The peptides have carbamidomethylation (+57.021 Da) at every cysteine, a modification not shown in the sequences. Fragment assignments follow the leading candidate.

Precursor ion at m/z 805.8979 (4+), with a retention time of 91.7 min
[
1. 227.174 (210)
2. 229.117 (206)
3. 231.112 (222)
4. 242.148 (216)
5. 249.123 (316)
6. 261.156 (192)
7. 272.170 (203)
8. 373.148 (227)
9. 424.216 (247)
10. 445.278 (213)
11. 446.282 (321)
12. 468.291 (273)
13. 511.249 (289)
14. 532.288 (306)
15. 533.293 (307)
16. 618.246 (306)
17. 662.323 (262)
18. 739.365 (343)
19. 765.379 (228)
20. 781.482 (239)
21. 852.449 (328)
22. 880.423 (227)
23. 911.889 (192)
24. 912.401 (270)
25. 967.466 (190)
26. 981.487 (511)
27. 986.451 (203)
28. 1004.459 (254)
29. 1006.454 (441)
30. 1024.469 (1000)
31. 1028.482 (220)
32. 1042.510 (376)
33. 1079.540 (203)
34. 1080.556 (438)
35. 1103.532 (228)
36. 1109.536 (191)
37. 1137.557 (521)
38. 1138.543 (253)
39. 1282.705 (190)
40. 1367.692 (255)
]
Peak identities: 229.117 [internal VE]; 261.156 [y2]; 424.216 [y3]; 511.249 [y4]; 739.365 [y6]; 765.379 [b7]; 852.449 [y7]; 880.423 [b8]; 967.466 [b9]; 981.487 [y8]; 1006.454 [b10-H2O]; 1024.469 [b10]; 1042.510 [y19(2+)]; 1080.556 [y9]; 1137.557 [b11]; 1367.692 [y12]
Possible identities:
1. LSHNELADSGIPGN[Deamidated]SFNVSSLVELDLSYNK (0.40)
2. LSHNELADSGIPGNSFN[Deamidated]VSSLVELDLSYNK (0.40)
3. LSHNELADSGIPGNSFNVSSLVELDLSYNK with an M+1 precursor (0.05)
Measured neutral mass: 3219.562 Da

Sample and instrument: organism=Homo sapiens. Experimental condition: material: lung tissue; clinical group: adjacent non-malignant lung tissue; method: nanoLC-MS/MS, Q Exactive Plus, data-dependent, label-free. Protease used: trypsin. The technique used to fragment the peptides was HCD.